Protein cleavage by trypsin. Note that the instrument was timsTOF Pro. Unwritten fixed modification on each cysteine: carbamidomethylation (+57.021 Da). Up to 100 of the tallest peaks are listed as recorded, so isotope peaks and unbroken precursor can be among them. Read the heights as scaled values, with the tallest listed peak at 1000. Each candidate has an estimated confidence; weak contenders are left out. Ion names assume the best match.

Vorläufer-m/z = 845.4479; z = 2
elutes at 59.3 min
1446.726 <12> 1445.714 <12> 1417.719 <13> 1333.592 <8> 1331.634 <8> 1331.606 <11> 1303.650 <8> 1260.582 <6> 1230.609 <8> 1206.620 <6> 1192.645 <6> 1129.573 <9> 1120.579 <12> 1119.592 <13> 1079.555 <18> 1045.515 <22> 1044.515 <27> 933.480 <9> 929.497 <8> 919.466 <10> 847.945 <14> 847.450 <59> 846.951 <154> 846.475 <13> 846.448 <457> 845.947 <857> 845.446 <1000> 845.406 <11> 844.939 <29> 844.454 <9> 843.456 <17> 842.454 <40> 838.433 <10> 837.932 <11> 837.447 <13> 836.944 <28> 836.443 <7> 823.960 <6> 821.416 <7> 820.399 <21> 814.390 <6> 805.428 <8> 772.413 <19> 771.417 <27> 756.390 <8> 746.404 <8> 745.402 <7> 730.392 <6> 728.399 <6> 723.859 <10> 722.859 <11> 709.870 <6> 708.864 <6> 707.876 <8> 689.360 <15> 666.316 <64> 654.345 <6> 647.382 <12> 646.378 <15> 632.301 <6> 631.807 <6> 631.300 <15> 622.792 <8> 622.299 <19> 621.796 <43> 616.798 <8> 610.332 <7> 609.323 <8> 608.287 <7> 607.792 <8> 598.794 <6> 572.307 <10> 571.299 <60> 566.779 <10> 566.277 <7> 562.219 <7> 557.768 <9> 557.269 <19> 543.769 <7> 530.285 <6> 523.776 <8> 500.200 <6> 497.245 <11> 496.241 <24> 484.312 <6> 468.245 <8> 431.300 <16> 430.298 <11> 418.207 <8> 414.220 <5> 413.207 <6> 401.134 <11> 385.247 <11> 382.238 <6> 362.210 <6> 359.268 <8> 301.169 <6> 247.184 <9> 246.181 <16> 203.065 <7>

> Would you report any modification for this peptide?
No reportable modification.

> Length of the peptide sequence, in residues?
15 residues.

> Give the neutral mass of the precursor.
1688.881 Da [(m/z − 1.00728) × 2].

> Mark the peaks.
y2 +VK 246.181 | y3 +I 359.268 | y6 +SEA 646.378 | y9 +ASD 919.466 | y11 +TV 1119.592 | b4 571.299 | b6 +TV 771.417 | b7 +A 842.454 | b9 +SD 1044.515 | b10++ +S 566.277 | b11 +E 1260.582 | b12 +A 1331.634 | b12++ 666.316 | b13++ +I 722.859 | b10-H2O++ 557.269 | b11-H2O++ 621.796 | parent-H2O++ 836.443 | parent++ 845.446 | internal SD 203.065 | b10-H2O++ 13C 557.768 | b4 13C 572.307 | b11-H2O++ 13C 622.299 | y6 13C 647.382 | b6 13C 772.413 | b7 13C 843.456 | b7 13C2 844.454 | parent++ 13C 845.947 | parent++ 13C2 846.448 | parent++ 13C3 846.951 | b9 13C 1045.515

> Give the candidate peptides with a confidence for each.
RWLDTVASDSEAIVK
Match confidence: 0.99
Not ruled out: none in contention

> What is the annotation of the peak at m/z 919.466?
Identity of m/z 919.466: y9 - the last 9 residues (ASDSEAIVK), charge 1+.

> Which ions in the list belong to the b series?
b4, b6, b7, b9, b10, b11, b12 and b13.